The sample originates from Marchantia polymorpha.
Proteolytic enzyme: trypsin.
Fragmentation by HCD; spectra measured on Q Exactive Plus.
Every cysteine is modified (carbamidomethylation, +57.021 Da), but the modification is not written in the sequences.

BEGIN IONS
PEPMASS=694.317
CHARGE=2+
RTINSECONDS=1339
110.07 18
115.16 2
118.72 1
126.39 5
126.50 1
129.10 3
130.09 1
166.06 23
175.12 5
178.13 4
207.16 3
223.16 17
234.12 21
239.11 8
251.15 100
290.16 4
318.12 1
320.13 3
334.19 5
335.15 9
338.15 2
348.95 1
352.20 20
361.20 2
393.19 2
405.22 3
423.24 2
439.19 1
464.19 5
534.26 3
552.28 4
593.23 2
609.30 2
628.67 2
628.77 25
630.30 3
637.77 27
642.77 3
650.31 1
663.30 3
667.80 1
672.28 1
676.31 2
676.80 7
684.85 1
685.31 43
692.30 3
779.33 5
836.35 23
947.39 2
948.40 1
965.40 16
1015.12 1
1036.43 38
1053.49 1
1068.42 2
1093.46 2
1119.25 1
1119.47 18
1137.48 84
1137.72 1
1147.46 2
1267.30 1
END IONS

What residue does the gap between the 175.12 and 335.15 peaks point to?
Subtraction gives 160.03, which matches the residue mass of cysteine (C) with carbamidomethylation (160.03).

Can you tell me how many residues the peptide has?
12 residues in total.

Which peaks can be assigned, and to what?
175.12 = y1 | 335.15 = y2 | 464.19 = y3 | 593.23 = y4 | 692.30 = y5 | 779.33 = y6 | 836.35 = y7 | 965.40 = y8 | 1036.43 = y9 | 1137.48 = y10 | 637.77 = y11^2 | 251.15 = b2 | 352.20 = b3 | 423.24 = b4 | 552.28 = b5 | 609.30 = b6 | 1053.49 = b10 | 318.12 = y2-17 | 947.39 = y8-18 | 1119.47 = y10-18 | 628.77 = y11-18^2 | 334.19 = b3-18 | 405.22 = b4-18 | 534.26 = b5-18 | 223.16 = a2 | 685.31 = prec-18^2 | 239.11 = internal-HT | 439.19 = internal-HTAE | 110.07 = immonium H

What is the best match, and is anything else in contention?
LHTAEGSVEECR, probability 0.99